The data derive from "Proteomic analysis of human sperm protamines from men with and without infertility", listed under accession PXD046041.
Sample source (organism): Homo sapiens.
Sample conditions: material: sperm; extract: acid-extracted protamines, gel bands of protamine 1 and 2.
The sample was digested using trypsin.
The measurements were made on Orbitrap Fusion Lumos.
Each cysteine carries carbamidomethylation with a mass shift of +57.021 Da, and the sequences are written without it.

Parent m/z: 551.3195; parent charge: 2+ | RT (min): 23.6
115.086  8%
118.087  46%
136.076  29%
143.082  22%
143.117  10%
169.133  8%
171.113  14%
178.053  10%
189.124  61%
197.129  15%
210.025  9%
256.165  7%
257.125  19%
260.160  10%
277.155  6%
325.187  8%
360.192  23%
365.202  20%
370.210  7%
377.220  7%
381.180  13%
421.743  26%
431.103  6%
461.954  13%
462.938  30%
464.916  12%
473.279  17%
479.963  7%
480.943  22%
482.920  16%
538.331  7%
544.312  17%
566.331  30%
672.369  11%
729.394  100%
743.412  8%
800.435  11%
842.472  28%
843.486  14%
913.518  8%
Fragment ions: 115.086 int AA-CO | 118.087 y1 | 136.076 Imm-Y | 143.082 int AA | 143.117 a2 | 169.133 int PV-CO | 171.113 b2 | 189.124 y2 | 197.129 int PV | 256.165 int LAA | 257.125 int GAGA | 260.160 y3 | 277.155 int YL | 325.187 int GAPV | 360.192 int PVY | 370.210 b5 | 473.279 int PVYL | 544.312 int PVYLA | 566.331 b7 | 729.394 b8 | 842.472 b9 | 913.518 b10
Best hit: IGAGAPVYLAAV
Conf.: very high, 99%
Other possibilities: nothing close
Mods: none
Formula: C52H84N12O14
Monoisotopic mass: 1100.6230 Da
Intensity explained: 67%
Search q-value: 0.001
Protein's organism: Homo sapiens